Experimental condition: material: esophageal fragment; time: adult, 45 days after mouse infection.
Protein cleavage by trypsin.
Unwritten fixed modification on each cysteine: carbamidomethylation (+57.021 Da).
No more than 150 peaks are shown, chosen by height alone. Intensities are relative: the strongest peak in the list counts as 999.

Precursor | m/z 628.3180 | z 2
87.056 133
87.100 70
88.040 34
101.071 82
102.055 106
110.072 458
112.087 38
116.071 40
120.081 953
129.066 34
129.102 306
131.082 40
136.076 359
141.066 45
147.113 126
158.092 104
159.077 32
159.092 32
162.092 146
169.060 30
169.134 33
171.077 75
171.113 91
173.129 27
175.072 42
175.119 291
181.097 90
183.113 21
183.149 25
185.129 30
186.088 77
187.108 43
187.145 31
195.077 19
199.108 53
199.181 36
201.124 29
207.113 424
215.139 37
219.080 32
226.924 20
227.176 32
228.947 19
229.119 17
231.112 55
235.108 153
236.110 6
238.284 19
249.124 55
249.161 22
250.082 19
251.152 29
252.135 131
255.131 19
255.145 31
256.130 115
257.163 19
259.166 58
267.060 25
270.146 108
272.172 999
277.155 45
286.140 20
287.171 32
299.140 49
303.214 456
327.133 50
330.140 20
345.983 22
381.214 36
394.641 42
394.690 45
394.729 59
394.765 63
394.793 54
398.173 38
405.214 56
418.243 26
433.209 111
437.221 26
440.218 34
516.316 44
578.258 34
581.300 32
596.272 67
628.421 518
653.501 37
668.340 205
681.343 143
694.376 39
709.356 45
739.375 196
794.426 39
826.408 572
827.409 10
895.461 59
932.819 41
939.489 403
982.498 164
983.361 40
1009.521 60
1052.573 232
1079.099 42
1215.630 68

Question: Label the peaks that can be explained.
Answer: 175.119 y(1) +R; 272.172 y(2) +P; 681.343 y(5) +FFD; 794.426 y(6) +I; 895.461 y(7) +T; 982.498 y(8) +S; 175.072 b(2) +SS; 158.092 y(1)-NH3; 255.145 y(2)-NH3; 256.130 b(3)-H2O; 88.040 imm D; 112.087 imm R-NH3; 120.081 imm F

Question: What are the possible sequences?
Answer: SSVSTIFFDPR (confidence 99%)